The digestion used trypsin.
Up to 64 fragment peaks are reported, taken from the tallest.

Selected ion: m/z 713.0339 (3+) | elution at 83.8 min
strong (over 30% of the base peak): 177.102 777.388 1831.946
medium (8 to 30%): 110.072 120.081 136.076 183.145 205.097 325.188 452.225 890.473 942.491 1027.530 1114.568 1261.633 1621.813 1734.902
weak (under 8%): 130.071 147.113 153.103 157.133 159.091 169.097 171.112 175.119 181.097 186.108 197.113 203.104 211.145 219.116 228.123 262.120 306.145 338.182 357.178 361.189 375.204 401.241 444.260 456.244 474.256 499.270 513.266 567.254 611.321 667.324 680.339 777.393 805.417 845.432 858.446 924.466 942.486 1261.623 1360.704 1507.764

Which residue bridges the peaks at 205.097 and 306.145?
gap=101.048; residue=threonine (T); residue mass=101.048

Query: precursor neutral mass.
That works out to 2136.080 Da: (m/z − 1.00728) × 3.

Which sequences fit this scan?
GFTPLNFVFSHLPLDNYR 99%

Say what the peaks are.
y(1) 175.119, y(2) 338.182, y(3) 452.225, y(4) 567.254, y(5) 680.339, y(6) 777.388, y(7) 890.473, y(8) 1027.530, y(9) 1114.568, y(10) 1261.633, y(12) 1507.764, y(13) 1621.813, y(14) 1734.902, y(15) 1831.946, y(15)+++ 611.321, b(2) 205.097, b(3) 306.145, b(7) 777.393, b(12) 1360.704, b(8)-H2O 858.446, a(2) 177.102, internal PL 211.145, internal NF 262.120, internal PLN 325.188, internal NFV 361.189, internal LNF 375.204, Imm-H 110.072, Imm-F 120.081, Imm-Y 136.076